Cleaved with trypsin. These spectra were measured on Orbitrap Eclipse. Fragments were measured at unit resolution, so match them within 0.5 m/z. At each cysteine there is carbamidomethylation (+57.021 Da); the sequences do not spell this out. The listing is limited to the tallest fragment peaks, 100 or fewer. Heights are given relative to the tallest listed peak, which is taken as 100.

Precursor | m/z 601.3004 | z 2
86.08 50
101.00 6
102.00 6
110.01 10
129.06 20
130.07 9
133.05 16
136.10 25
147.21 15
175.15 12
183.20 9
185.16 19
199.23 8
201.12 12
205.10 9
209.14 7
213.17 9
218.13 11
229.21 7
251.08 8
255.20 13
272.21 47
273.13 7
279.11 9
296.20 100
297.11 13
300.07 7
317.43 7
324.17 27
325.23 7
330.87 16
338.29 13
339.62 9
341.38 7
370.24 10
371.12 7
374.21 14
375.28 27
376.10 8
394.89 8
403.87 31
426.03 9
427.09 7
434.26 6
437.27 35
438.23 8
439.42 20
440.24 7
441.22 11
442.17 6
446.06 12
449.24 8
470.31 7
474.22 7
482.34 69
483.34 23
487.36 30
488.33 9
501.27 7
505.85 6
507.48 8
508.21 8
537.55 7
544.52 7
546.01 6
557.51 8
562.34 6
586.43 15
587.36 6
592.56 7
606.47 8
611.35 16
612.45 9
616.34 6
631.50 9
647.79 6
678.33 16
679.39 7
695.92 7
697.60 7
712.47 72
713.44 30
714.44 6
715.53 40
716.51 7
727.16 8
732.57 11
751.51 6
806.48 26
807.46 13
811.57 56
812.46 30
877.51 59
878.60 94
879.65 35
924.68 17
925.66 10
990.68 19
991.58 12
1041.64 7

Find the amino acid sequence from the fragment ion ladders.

Converting the precursor at m/z 601.3004 (2+) to neutral mass gives 1200.586 Da.

y ladder as read from the C-terminus, with water plus a proton (19.018) as the base:
y1 147.21: +128.19 = K/Q
y2 218.13: +70.92 = A
y3 317.43: +99.30 = V
y4 374.21: +56.78 = G
y5 487.36: +113.15 = L/I
y6 586.43: +99.07 = V
y7 715.53: +129.10 = E
y8 878.60: +163.07 = Y
y9 1041.64: +163.04 = Y
Whole peptide (MH+) minus the last y ion: 159.95 = C(+57.02)

b ions, from the N-terminus, starting at a proton (1.007):
b2 324.17: +323.16 = possibly C(+57.02) + Y, or H + W (order not shown)
b4 616.34: +292.17 = possibly E + Y (order not shown)

For the matched peptide, CYYEVLGVAK, the calculated mass is 1200.585 Da. The ladders do not distinguish L from I or K from Q.

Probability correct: 0.99
Peak assignments: 296.20 is a(2) | 878.60 is y(8) | 86.08 is imm. L/I | 715.53 is y(7) | 879.65 is y(8) isotope | 487.36 is y(5) | 324.17 is b(2) | 136.10 is imm. Y | 133.05 is a(1) | 147.21 is y(1) | 586.43 is y(6) | 374.21 is y(4) | 218.13 is y(2) | 488.33 is y(5) isotope | 592.56 is parent-H2O++ | 317.43 is y(3) | 1041.64 is y(9) | 697.60 is y(7)-H2O | 716.51 is y(7) isotope | 616.34 is b(4) | 587.36 is y(6) isotope